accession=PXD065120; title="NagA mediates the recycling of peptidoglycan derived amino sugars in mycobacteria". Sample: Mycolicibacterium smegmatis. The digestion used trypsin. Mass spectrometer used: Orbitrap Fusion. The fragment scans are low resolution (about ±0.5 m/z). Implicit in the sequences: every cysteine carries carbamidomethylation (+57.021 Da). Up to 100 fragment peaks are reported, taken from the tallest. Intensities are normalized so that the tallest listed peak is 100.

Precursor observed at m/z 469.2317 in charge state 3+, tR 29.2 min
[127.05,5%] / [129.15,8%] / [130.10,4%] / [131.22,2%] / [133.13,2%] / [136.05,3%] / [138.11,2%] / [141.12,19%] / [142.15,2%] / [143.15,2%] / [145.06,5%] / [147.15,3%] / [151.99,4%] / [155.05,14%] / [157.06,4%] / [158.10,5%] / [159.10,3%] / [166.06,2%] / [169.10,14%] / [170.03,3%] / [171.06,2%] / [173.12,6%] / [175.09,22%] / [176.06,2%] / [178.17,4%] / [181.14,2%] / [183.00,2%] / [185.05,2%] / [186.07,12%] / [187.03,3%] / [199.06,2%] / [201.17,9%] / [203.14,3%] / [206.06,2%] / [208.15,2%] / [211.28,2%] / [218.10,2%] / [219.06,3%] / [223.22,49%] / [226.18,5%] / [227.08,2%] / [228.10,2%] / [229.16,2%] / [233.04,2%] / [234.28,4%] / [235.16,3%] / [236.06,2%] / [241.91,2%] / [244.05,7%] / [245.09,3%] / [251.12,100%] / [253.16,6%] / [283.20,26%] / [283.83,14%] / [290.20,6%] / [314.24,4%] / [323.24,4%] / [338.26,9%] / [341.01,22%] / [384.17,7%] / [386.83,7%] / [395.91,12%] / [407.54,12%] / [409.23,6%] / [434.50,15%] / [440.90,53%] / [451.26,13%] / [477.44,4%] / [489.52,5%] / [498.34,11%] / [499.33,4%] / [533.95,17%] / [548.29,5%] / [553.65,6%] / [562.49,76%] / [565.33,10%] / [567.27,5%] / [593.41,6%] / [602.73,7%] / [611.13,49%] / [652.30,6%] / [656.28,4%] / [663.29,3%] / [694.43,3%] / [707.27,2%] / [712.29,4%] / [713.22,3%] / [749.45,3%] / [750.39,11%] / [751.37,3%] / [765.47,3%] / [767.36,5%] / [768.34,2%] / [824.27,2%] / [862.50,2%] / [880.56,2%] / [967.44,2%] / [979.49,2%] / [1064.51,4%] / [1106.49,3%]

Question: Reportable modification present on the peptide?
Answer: No, none to report.

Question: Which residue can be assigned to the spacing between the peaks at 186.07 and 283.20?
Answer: With a residue mass of 97.05, proline (P) matches the gap of 97.13.

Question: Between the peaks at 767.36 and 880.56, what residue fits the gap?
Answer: The gap equals 113.20 and corresponds to leucine or isoleucine (L/I), which has a residue mass of 113.08.

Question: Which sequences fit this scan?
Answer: ANPGADISDAYRR
Conf.: 99%

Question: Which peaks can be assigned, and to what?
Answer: Y immonium at 136.05, b2-17 at 169.10, y1 at 175.09, b2 at 186.07, b3 at 283.20, y2-17 at 314.24, y5^2 at 341.01, y6^2 at 384.17, y11^3 at 407.54, y7^2 at 440.90, y8^2 at 498.34, y9^2 at 533.95, y10^2 at 562.49, y4 at 565.33, y11^2 at 611.13, y6-17 at 750.39, y6-17 isotope at 751.37, y6 at 767.36, y6 isotope at 768.34, y7 at 880.56

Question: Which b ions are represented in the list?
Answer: b2 and b3.